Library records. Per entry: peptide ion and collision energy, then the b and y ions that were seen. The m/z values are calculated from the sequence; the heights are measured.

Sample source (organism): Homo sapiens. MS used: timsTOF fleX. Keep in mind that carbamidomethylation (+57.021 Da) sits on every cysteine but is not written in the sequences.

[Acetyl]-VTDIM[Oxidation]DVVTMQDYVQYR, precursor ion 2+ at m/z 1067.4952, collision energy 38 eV
358.161(579) (b3)
471.245(738) (b4)
832.376(999) (b7)
1203.546(654) (y9)
1663.745(476) (y13)
1668.750(243) (b14)

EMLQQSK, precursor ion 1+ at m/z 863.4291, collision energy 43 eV
261.090(919) (b2)
362.203(999) (y3)
490.262(522) (y4)
502.233(738) (b4)
603.346(818) (y5)
630.292(647) (b5)
717.324(511) (b6)

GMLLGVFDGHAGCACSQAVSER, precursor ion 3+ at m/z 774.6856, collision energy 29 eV
302.153(300) (b3)
391.194(340) (y3)
415.237(291) (b4)
468.714(418) (y8++)
472.259(259) (b5)
490.262(213) (y4)
504.232(481) (y9++)
561.299(495) (y5)
571.327(509) (b6)
648.277(359) (y12++)
658.300(318) (b13++)
689.358(173) (y6)
693.818(281) (b14++)
716.806(263) (y13++)
718.396(223) (b7)
745.317(672) (y14++)
776.390(136) (y7)
876.365(354) (y16++)
916.897(268) (b18++)
925.899(209) (y17++)
936.420(272) (y8)
954.410(999) (y18++)
966.432(400) (b19++)
1007.457(127) (y9)
1010.952(436) (y19++)
1067.494(300) (y20++)
1489.627(150) (y14)

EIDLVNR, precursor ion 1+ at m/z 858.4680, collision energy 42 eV
358.161(581) (b3)
471.245(737) (b4)
501.314(999) (y4)
570.313(450) (b5)
616.341(581) (y5)
729.425(450) (y6)

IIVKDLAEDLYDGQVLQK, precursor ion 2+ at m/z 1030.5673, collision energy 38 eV
388.255(781) (y3)
487.324(999) (y4)
569.366(758) (b5)
672.404(103) (y6)
787.431(126) (y7)
950.494(390) (y8)
997.556(126) (b9)
1063.578(712) (y9)
1178.605(471) (y10)
1273.704(115) (b11)
1378.685(333) (y12)
1672.879(103) (b15)

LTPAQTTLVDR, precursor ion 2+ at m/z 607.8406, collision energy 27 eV
389.214(544) (y3)
502.298(721) (y4)
511.287(866) (b5)
603.346(644) (y5)
704.394(588) (y6)
832.452(788) (y7)
903.489(788) (y8)
925.535(511) (b9)
1000.542(999) (y9)
1101.590(100) (y10)

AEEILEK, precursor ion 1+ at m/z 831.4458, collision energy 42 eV
276.155(453) (y2)
330.130(500) (b3)
389.239(382) (y3)
443.214(999) (b4)
502.324(531) (y4)
556.298(515) (b5)
631.366(656) (y5)
685.340(304) (b6)

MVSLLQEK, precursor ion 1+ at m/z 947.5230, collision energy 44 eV
404.214(674) (y3)
431.232(561) (b4)
517.298(573) (y4)
544.316(135) (b5)
630.382(999) (y5)
672.375(876) (b6)
717.414(494) (y6)
801.417(112) (b7)
816.483(202) (y7)